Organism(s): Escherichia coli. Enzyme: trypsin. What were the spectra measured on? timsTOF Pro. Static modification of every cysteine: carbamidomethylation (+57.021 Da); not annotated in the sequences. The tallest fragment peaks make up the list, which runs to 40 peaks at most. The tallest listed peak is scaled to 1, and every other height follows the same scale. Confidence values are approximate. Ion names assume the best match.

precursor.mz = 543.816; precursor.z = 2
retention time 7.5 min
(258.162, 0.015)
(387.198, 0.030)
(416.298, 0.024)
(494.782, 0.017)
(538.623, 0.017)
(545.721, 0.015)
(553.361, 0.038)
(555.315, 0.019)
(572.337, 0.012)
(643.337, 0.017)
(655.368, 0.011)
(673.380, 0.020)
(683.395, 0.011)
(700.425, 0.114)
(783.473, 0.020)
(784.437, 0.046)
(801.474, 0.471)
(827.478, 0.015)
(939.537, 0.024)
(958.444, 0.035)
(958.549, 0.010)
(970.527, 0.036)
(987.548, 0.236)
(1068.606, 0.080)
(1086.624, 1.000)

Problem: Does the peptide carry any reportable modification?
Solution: The answer is no.

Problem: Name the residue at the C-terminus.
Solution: Lysine, K.

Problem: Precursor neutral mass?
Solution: 1085.617 Da = 2 × (m/z − 1.00728).

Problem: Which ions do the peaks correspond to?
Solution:
416.298  y3 +LRK
553.361  y4 +H
700.425  y5 +F
801.474  y6 +T
987.548  y7 +W
387.198  b3 +VWT
683.395  y5-NH3
783.473  y6-H2O
784.437  y6-NH3
970.527  y7-NH3
258.162  a2
1086.624  prec

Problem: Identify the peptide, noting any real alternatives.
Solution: VWTFHLRK
Confidence in the match: near certain

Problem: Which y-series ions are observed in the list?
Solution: y3, y4, y5, y6 and y7.